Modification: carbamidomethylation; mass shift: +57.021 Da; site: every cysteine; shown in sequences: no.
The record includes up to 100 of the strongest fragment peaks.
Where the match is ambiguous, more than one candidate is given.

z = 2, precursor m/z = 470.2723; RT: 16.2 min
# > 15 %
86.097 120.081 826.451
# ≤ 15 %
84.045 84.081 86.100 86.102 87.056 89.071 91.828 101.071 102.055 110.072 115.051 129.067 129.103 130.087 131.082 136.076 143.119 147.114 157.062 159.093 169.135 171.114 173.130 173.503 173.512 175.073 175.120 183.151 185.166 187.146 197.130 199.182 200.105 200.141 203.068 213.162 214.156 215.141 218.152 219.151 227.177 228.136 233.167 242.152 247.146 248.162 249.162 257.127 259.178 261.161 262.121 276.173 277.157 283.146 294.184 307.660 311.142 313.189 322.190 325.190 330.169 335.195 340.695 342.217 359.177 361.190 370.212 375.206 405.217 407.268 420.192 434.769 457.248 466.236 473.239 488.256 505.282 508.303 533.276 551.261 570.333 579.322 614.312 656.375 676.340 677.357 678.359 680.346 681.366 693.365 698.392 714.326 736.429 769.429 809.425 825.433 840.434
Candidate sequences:
* LGAQIYFK - very strong, 99%
Elemental formula: C46H70N10O11
Theoretical neutral mass: 938.5226 Da
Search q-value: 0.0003
Residues the ladder does not order: none
What each peak is: 147.114 [y1]; 294.184 [y2]; 457.248 [y3]; 570.333 [y4]; 698.392 [y5]; 769.429 [y6]; 826.451 [y7]; 171.114 [b2]; 242.152 [b3]; 370.212 [b4]; 129.103 [y1-H2O]; 130.087 [y1-NH3]; 276.173 [y2-H2O]; 277.157 [y2-NH3]; 681.366 [y5-NH3]; 809.425 [y7-NH3]; 405.217 [y7-NH3++]; 143.119 [a2]; 214.156 [a3]; 342.217 [a4]; 129.067 [internal GA]; 200.105 [internal AQ]; 257.127 [internal GAQ]; 283.146 [internal YF-CO]; 311.142 [internal YF]; 313.189 [internal AQI]; 84.045 [Imm-Q-NH3]; 84.081 [Imm-K-NH3]; 86.097 [Imm-L/I]; 101.071 [Imm-Q]; 120.081 [Imm-F]; 136.076 [Imm-Y]

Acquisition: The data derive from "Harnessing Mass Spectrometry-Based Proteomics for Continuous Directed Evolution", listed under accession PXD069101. organism=Saccharomyces cerevisiae. Conditions of this sample: method: nano C18 LC, Orbitrap Fusion DDA, label-free. Enzyme: trypsin. Method used for fragmentation: HCD.